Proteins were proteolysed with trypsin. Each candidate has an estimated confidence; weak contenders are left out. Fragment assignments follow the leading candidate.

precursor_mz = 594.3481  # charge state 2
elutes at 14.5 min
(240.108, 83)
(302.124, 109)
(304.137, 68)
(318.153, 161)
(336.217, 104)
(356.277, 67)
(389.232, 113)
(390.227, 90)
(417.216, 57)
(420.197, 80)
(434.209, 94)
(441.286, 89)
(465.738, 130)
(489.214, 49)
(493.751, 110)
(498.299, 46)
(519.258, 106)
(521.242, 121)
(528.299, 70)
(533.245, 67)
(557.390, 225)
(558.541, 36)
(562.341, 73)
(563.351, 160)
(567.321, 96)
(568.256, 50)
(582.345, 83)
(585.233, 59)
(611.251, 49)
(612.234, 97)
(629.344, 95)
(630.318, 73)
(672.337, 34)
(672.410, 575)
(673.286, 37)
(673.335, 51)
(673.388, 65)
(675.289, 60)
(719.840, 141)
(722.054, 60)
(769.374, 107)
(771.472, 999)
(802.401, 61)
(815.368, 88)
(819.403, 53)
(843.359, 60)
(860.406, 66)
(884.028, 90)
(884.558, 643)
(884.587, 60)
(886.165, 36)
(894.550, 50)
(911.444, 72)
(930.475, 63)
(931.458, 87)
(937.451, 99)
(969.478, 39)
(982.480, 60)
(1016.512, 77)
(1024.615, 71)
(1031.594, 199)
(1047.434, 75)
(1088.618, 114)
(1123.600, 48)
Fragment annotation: {"y6": 672.410, "y7": 771.472, "y8": 884.558, "y9": 1031.594, "y10": 1088.618, "b3": 304.137, "b4": 417.216, "y4-NH3": 441.286, "y10-CH4SO": 1024.615}
Peptide candidates:
1. VGM[Oxidation]LVDVLGLR - 99%
Calculated mass: 1186.6744 Da
Share of listed intensity explained: 39%
Cleavages seen: 5 of 10
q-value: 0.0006
Measured neutral mass: 1186.682 Da